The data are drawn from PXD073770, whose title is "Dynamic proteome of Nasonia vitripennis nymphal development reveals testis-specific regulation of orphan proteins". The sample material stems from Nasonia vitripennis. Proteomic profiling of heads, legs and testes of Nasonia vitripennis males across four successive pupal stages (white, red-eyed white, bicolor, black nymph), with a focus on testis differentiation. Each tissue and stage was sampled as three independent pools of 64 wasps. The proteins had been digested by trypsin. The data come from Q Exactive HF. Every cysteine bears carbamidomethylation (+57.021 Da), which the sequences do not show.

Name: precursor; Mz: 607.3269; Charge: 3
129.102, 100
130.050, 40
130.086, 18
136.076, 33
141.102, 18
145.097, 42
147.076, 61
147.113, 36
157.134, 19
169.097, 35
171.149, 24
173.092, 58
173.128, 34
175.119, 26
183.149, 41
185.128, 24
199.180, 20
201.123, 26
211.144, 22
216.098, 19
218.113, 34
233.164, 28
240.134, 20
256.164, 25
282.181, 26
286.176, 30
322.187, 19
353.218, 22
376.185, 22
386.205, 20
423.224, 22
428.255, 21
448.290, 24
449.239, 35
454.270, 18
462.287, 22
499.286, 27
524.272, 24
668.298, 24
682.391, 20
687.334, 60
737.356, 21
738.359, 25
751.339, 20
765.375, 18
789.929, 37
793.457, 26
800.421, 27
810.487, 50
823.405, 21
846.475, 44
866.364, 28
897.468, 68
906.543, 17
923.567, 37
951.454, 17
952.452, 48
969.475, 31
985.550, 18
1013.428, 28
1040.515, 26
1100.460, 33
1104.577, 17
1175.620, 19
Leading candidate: TAIAAAPALASTIHQGQAQ - 99%
Formula: C78H130N24O26 | Calculated monoisotopic mass: 1818.9588 Da | Error: +0.0 ppm | Share of listed intensity explained: 26% | Backbone bonds with an ion: 7 of 18 | Protein match: Uncharacterized protein (100116929, A0A7M6UDT1) | Protein positions: 114-132 | Order not shown by the fragments: T1-A2, P7-L9, S11-Q17
Peaks accounted for: 147.076 y1 +Q | 218.113 y2 +A | 969.475 y9 | 1040.515 y10 +A | 173.092 b2 +TA | 286.176 b3 +I | 499.286 b6 +AAA | 130.050 y1-17 | 952.452 y9-17 | 145.097 a2 | 240.134 AAP internal | 256.164 AIA internal | 282.181 PAL internal | 353.218 APAL internal